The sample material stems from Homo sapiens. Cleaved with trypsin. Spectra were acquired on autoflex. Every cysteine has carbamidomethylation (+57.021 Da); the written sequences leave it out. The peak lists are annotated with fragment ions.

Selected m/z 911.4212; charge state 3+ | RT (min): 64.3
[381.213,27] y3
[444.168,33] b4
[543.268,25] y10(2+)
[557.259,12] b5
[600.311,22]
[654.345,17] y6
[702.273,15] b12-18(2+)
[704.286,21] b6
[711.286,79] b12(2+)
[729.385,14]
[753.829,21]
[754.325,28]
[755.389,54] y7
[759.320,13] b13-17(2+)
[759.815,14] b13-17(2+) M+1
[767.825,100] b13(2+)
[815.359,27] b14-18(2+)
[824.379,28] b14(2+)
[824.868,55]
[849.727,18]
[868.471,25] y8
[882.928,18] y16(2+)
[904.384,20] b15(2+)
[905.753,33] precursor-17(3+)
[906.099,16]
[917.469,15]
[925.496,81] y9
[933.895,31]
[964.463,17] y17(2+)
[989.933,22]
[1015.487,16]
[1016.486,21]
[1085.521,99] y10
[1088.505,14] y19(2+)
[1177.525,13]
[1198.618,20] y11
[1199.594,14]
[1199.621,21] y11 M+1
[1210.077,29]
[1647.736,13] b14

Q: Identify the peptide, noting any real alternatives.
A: ADQELM(ox)TYSHDNIICGITSVSFSK [0.99]

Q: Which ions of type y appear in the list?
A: y3, y6, y7, y8, y9, y10, y11, y16, y17 and y19.

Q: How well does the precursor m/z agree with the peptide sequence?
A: The expected m/z is 911.4229, making the error -1.9 ppm.

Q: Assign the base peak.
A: The ion at m/z 767.825 is b13(2+), corresponding to the first 13 residues (ADQELMTYSHDNI), charge 2+.

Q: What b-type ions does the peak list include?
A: b4, b5, b6, b12, b13, b14 and b15.